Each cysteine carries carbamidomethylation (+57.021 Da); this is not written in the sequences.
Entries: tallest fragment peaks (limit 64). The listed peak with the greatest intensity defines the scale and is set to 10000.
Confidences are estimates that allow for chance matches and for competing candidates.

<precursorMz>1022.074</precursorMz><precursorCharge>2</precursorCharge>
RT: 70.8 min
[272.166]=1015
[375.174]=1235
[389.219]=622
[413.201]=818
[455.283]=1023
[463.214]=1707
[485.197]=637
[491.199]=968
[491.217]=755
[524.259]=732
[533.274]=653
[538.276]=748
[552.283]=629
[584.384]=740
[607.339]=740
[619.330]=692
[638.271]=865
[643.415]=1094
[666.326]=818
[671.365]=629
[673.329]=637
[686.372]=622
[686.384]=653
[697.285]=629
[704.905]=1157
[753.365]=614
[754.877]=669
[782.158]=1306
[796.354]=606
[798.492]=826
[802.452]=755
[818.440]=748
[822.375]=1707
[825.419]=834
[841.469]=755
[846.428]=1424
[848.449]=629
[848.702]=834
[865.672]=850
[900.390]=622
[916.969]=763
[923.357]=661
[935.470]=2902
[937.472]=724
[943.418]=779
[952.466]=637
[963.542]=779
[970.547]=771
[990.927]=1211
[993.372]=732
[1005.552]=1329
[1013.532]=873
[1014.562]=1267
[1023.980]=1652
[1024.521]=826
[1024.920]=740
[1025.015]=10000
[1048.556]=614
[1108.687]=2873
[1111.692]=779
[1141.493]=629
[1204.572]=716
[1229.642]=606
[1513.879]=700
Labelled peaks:
| m/z | ion |
|---|---|
| 584.384 | y5 |
| 822.375 | b7 |
| 935.470 | b8 |
| 1108.687 | y11 |
| 1229.642 | b11-17 |
Assignment: MSVFQTQLPTLGVGALKPR
P(correct): 0.60
Other contenders: something unlisted (confidence 0.40)
Measured neutral mass: 2042.133 Da

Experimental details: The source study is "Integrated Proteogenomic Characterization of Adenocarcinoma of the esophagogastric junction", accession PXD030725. Species sampled: Homo sapiens. Recorded for this sample: material: esophagogastric junction tissue. Digestion was done with trypsin. For these measurements the instrument was autoflex.